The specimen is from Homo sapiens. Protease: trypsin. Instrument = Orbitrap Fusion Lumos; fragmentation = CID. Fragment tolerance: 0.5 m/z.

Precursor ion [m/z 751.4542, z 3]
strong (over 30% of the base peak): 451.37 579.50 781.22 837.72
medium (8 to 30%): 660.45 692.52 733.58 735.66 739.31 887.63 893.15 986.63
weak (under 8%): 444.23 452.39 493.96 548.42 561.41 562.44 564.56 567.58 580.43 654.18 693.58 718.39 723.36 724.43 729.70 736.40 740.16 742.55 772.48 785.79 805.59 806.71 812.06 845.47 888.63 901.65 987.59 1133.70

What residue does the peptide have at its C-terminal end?
It is lysine (K).

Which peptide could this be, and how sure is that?
(tmtpro)-IDQLIVFGEQLIQK(tmtpro), firm

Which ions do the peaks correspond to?
- y1, 451.37
- y2, 579.50
- y3, 692.52
- y4, 805.59
- b5, 887.63
- b6, 986.63
- b7, 1133.70
- b7^2, 567.58
- b9^2, 660.45
- b10^2, 724.43
- b11^2, 781.22
- b12^2, 837.72
- b13^2, 901.65
- y2-H2O, 561.41
- y2-NH3, 562.44
- y1 iso1, 452.39
- y2 iso1, 580.43
- y3 iso1, 693.58
- b5 iso1, 888.63
- b6 iso1, 987.59

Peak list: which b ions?
b5, b6, b7, b9, b10, b11, b12 and b13.

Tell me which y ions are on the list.
y1, y2, y3 and y4.

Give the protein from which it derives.
Nesprin-2 (SYNE2, Q8WXH0), residues 6300 to 6313.